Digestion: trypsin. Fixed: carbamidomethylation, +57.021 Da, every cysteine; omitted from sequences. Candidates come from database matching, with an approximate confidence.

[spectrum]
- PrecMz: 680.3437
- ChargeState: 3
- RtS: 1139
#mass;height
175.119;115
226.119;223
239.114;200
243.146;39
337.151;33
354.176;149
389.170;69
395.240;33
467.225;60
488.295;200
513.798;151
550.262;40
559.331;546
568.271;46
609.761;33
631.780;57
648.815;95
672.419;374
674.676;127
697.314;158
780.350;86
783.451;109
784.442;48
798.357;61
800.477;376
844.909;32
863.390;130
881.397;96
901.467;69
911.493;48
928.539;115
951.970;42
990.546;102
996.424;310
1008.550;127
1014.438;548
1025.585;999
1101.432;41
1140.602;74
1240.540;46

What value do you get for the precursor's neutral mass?
The calculation (m/z − 1.00728) × 3 returns 2038.009 Da.

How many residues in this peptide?
Residue count: 18.

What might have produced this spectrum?
HTIDTETTDPQQIAGQKR
Conf.: confident

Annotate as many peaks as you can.
175.119: y1, 226.119: int(PQ), 239.114: b2, 354.176: int(PQQ), 467.225: b4, 488.295: y4, 550.262: b5-H2O, 559.331: y5, 568.271: b5, 672.419: y6, 674.676: precursor-NH3+++, 697.314: b6, 780.350: b7-H2O, 783.451: y7-NH3, 798.357: b7, 800.477: y7, 881.397: b8-H2O, 928.539: y8, 996.424: b9-H2O, 1008.550: y9-NH3, 1014.438: b9, 1025.585: y9, 1140.602: y10

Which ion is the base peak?
At m/z 1025.585: y9, corresponding to the last 9 residues (PQQIAGQKR), charge 1+.

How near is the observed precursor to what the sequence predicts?
The calculated m/z is 680.3433, so the error is +0.6 ppm.